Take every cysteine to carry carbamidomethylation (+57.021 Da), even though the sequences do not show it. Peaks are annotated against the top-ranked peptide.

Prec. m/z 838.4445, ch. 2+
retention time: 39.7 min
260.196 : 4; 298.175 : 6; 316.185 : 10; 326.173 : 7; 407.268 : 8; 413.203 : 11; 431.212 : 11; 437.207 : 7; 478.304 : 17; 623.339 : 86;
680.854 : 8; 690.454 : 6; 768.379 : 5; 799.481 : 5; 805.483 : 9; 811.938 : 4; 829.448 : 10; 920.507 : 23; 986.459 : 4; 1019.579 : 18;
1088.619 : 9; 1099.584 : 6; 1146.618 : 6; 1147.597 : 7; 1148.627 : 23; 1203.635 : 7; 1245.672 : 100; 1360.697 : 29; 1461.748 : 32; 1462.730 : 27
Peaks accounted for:
260.196  y2 +LK
407.268  y3 +F
478.304  y4 +A
690.454  y6 +LV
805.483  y7 +D
920.507  y8 +D
1019.579  y9 +V
1148.627  y10 +E
1245.672  y11 +P
623.339  y11^2+
1360.697  y12 +D
680.854  y12^2+
1461.748  y13 +T
316.185  b3 +TLT
431.212  b4 +D
298.175  b3-18
413.203  b4-18
326.173  int(PEV)
Candidate: TLTDPEVDDLVAFLK
Match confidence: 0.99
Chemical formula: C76H122N16O26
Error: +1.7 ppm
Matched intensity: 81%
Cleavages seen: 11 of 14
Protein match: Cytochrome c peroxidase (MXAN_5562, Q1D0X2)
Taxon: Myxococcus xanthus
Measured neutral mass: 1674.874 Da

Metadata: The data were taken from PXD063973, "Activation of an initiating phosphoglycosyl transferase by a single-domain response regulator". The material is from Myxococcus xanthus DK 1622. Protein digestion was performed with trypsin. Fragmentation: HCD; instrument: Orbitrap Exploris 480.